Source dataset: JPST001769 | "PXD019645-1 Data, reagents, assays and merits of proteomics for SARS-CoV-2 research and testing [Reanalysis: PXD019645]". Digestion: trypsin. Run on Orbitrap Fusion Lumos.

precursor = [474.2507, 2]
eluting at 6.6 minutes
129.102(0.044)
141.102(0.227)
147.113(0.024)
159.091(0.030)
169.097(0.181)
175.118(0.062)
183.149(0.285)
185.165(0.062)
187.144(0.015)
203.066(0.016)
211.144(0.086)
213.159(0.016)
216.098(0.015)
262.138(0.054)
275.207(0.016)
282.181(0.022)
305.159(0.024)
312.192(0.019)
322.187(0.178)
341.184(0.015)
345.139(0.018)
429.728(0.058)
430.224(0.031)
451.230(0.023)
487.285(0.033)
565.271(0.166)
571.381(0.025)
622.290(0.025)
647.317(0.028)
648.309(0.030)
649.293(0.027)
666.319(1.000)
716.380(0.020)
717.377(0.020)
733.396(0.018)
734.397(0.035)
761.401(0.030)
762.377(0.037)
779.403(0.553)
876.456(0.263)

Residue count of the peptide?
Peptide length = 8 residues.

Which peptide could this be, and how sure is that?
APITNEFR - very strong

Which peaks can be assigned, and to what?
666.319 y5, 779.403 y6, 183.149 int PI-CO, 876.456 y7, 141.102 a2, 169.097 b2, 322.187 y2, 565.271 y4, 211.144 int PI, 175.118 y1, 429.728 y7-H2O^2, 762.377 y6-NH3, 648.309 y5-H2O, 649.293 y5-NH3, 305.159 y2-NH3, 451.230 y3, 282.181 b3, 312.192 int PIT, 345.139 int TNE, 216.098 int TN

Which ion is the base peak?
m/z 666.319 corresponds to y5, i.e. the last 5 residues (TNEFR), charge 1+.

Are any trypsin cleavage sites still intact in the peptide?
The peptide contains none.

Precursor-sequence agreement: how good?
Computed m/z 474.2509, giving -0.4 ppm error.

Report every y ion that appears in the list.
y1, y2, y3, y4, y5, y6 and y7.